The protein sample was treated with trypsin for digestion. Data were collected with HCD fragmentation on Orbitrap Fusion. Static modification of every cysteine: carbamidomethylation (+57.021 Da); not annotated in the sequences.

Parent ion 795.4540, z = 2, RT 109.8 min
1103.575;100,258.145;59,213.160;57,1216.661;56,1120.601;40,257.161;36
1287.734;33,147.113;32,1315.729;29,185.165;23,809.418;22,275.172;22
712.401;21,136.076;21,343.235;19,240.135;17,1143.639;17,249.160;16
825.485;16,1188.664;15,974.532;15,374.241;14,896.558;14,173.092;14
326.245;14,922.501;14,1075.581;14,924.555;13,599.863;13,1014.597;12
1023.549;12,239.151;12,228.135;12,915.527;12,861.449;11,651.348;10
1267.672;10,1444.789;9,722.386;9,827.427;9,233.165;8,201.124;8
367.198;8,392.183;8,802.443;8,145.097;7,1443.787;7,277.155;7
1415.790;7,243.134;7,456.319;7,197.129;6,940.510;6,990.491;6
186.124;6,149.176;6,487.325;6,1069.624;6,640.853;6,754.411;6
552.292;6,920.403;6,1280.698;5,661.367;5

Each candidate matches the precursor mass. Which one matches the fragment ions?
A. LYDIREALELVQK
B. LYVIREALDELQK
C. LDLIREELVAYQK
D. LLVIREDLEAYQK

Option A: LYDIREALELVQK.

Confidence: probable, 90%
Annotated peaks: 1103.575 [b9+], 258.145 [y2-NH3+], 213.160 [int LV], 1216.661 [b10+], 257.161 [y2-H2O+], 1287.734 [a11+], 147.113 [y1+], 1315.729 [b11+], 185.165 [int LV-CO], 275.172 [y2+], 136.076 [imm. Y], 249.160 [a2+], 1188.664 [a10+], 974.532 [b8+], 374.241 [y3+], 1075.581 [a9+], 599.863 [y10++], 228.135 [int VQ], 861.449 [b7+], 1444.789 [b12+ M+1], 392.183 [b3+], 1443.787 [b12+], 277.155 [b2+], 1415.790 [a12+], 243.134 [int LE], 487.325 [y4+], 552.292 [b9++], 661.367 [b5+]